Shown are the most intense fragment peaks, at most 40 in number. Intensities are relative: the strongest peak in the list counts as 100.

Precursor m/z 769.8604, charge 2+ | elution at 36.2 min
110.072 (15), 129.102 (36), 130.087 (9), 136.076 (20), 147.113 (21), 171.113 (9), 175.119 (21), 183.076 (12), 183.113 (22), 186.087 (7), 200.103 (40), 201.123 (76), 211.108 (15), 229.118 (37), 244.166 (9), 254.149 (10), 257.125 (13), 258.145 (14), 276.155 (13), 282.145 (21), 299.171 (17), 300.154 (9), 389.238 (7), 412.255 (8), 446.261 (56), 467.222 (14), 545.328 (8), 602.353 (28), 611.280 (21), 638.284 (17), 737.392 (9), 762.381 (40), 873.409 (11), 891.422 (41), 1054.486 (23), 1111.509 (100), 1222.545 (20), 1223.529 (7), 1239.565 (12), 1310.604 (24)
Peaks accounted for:
  1111.509 y10
  201.123 a2
  446.261 y4
  891.422 y8
  200.103 int(AQ)
  762.381 y7
  229.118 b2
  129.102 y1-H2O
  602.353 y6
  1310.604 y12
  1054.486 y9
  147.113 y1
  282.145 b3-H2O
  611.280 y11-H2O^2
  1222.545 y11-NH3
  136.076 imm(Y)
  299.171 int(VAQ)
  211.108 b2-H2O
  258.145 y2-H2O
  467.222 b5-H2O
  257.125 int(AQG)
  276.155 y2
  1239.565 y11
  873.409 y8-H2O
  130.087 y1-NH3
  300.154 b3
  171.113 int(VA)
  545.328 y5
  186.087 int(QG)
  389.238 y3
First choice: EVAQGYEC(+57.02)GVGLEK
Confidence: 99%
Mods: carbamidomethylation on C8
Molecular formula: C65H103N17O24S
Mass error: -1.3 ppm
Intensity explained: 86%
Backbone bonds with an ion: 12 of 13
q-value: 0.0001
Residues whose order the peaks leave open: E1-V2

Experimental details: The sample was taken from Moorella thermoacetica ATCC 39073. Digestion: trypsin. MS2 spectra: HCD, acquired on Exactive Plus.